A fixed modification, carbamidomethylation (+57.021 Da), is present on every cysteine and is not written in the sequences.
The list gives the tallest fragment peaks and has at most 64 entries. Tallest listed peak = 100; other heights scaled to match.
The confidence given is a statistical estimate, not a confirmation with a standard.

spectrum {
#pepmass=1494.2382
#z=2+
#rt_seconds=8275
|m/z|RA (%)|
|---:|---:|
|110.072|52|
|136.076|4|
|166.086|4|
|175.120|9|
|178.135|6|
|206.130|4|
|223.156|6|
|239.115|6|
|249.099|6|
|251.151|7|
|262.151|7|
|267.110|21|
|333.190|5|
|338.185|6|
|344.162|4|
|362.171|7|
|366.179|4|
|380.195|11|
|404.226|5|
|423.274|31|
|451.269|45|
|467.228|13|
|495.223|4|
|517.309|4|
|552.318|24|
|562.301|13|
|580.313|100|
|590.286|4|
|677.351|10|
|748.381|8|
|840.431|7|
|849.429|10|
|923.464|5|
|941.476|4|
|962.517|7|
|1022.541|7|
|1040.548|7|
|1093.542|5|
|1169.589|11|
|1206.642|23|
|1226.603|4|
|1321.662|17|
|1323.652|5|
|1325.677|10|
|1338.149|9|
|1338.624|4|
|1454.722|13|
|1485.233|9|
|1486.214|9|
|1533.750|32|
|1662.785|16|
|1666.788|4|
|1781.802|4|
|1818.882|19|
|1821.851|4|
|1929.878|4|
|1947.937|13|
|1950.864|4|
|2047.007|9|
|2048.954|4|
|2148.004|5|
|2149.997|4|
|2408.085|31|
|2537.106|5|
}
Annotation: 110.072 -> imm H, 136.076 -> imm Y, 175.120 -> y1, 223.156 -> internal LH-CO, 239.115 -> internal HE-CO, 249.099 -> internal HE-H2O, 251.151 -> internal LH, 262.151 -> y2, 267.110 -> internal HE, 333.190 -> y3, 338.185 -> internal SLH, 344.162 -> internal PYT-H2O, 362.171 -> internal PYT, 380.195 -> internal LHE, 404.226 -> y4, 423.274 -> a4, 451.269 -> b4, 467.228 -> internal SLHE, 517.309 -> y5, 552.318 -> a5, 562.301 -> b5-H2O, 580.313 -> b5, 590.286 -> internal PYTVE, 677.351 -> b6, 748.381 -> y7, 840.431 -> b7, 849.429 -> y8, 923.464 -> b8-H2O, 941.476 -> b8, 962.517 -> y9, 1022.541 -> b9-H2O, 1040.548 -> b9, 1093.542 -> y10, 1169.589 -> b10, 1206.642 -> y11, 1226.603 -> b11, 1321.662 -> y12, 1325.677 -> b12, 1454.722 -> b13, 1485.233 -> p-H2O 2+, 1533.750 -> y14, 1662.785 -> y15, 1666.788 -> b15, 1781.802 -> b16, 1818.882 -> y17, 1929.878 -> y18-H2O, 1947.937 -> y18, 2047.007 -> y19, 2148.004 -> y20
Proposed sequence: LSLHEPYTVEGVEPDDLMLTACLAASR (confidence 0.99)
Modified residues: only the fixed ones
Monoisotopic mass: 2986.4416 Da
Error: +6.8 ppm
Share of listed intensity explained: 87%
Backbone bonds with an ion: 21 of 26
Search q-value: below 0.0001
Residues whose order the peaks leave open: L1-H4, P14-D15, A21-C22

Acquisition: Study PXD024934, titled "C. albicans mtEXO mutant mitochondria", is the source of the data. This one is from Candida albicans. Sample conditions: material: isolated mitochondria; extract: FASP trypsin digest. Proteins were digested with trypsin. MS instrument: LTQ Orbitrap Elite | fragmentation: HCD.